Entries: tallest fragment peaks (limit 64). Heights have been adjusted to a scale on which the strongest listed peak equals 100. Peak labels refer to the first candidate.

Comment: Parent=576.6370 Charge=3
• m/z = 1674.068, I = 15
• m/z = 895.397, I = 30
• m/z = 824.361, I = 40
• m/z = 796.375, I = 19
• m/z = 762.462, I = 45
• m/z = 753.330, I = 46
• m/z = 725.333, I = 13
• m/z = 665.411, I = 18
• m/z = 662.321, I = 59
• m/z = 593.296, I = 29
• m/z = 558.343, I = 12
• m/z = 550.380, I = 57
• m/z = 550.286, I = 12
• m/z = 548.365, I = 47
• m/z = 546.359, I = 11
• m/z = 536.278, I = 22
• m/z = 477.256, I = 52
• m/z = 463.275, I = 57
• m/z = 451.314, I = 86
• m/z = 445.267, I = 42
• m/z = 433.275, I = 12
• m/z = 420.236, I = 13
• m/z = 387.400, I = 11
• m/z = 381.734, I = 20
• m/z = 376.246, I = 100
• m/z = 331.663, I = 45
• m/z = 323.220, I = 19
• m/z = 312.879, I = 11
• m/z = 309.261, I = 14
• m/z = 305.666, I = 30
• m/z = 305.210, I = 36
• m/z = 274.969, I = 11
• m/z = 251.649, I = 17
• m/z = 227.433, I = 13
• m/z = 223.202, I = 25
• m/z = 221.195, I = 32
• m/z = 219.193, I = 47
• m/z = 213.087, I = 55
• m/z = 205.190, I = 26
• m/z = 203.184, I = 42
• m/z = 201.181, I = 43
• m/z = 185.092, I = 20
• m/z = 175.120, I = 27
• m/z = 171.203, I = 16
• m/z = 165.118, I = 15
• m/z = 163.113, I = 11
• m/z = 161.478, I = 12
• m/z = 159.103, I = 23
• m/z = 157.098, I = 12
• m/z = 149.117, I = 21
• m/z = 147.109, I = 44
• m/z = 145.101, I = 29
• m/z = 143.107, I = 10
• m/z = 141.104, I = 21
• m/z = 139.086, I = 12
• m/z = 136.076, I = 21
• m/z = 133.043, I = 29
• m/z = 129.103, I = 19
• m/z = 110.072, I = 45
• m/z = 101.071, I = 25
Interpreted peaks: 133.043 immonium C(cam), 305.210 tag ion, 376.246 b1, 381.734 y4²⁺, 451.314 y1, 536.278 b2, 550.380 y2, 593.296 b3, 665.411 y3, 725.333 a4, 753.330 b4, 762.462 y4, 824.361 b5, 895.397 b6
Match: (itraq8)-AC(cam)GC(cam)AAAPDVK(itraq8), 0.99
Mods: an iTRAQ 8-plex tag on the N-terminus, carbamidomethylation on C2, carbamidomethylation on C4 and an iTRAQ 8-plex tag on K11 | Mass error: -3.7 ppm | Backbone bonds with an ion: 10 of 10 | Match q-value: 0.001 | Observed mass: 1726.889 Da | Order not fixed by the main ion series: none

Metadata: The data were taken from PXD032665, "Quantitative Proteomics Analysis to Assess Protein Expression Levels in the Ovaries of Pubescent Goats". Source species: Capra hircus. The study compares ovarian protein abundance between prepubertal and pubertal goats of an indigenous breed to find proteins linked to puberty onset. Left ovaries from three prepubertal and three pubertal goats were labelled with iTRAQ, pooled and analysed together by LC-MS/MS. Recorded for this sample: strain: Anhui white goat; material: ovary; itraq mix: prepubertal and pubertal ovaries. Digestion was done with trypsin. Instrument: Q Exactive HF.